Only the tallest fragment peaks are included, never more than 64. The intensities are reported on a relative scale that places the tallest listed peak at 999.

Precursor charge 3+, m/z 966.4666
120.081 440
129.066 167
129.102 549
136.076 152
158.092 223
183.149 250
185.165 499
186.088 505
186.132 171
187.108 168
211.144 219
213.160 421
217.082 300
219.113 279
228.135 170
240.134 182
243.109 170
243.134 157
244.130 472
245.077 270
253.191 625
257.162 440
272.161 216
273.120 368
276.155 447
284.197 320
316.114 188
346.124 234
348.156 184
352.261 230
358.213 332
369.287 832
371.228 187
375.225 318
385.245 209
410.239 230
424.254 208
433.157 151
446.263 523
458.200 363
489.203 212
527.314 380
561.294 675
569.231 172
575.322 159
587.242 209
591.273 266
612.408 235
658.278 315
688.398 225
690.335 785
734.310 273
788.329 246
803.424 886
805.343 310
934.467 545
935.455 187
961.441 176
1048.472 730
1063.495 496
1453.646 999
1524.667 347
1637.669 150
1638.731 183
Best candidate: LALVSGVFAESGQNASSTDEMLEDAVQ[+0.9840]K, probability 0.90
PTMs: deamidation on Q27; Formula: C122H197N31O48S; Monoisotopic mass: 2896.3648 Da; Share of listed intensity explained: 44%; Bond coverage: 11 of 27; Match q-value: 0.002; Source protein: Pyruvate kinase (pyk, P80885); Observed mass: 2896.378 Da; Residues whose order the peaks leave open: L1-Q13, S16-D19, Q27-K28
Peak annotations:
- imm F, 120.08
- y1-H2O, 129.10
- int(VSG), 244.13
- int(SGQ), 273.12
- y2, 276.16
- int(ALV), 284.20
- int(EDA), 316.11
- int(TDE), 346.12
- int(FAE), 348.16
- int(ALVS), 371.23
- y3, 375.23
- int(STDE), 433.16
- y4, 446.26
- int(DEML), 489.20
- y5, 561.29
- y6, 690.34
- y7, 803.42
- y8, 934.47
- y9, 1063.50
- y13, 1453.65
- y14, 1524.67
- y15, 1638.73

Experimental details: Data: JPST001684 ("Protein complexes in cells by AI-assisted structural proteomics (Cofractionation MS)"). The analysed material came from Bacillus subtilis subsp. subtilis str. 168. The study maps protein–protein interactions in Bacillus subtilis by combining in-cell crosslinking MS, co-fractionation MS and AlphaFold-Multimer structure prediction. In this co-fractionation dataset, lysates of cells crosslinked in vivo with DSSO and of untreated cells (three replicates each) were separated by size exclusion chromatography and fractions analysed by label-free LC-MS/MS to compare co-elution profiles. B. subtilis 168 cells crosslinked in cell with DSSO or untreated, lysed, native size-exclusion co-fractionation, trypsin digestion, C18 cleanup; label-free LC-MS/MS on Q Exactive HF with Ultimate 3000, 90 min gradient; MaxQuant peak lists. The peptides come from proteins digested with trypsin.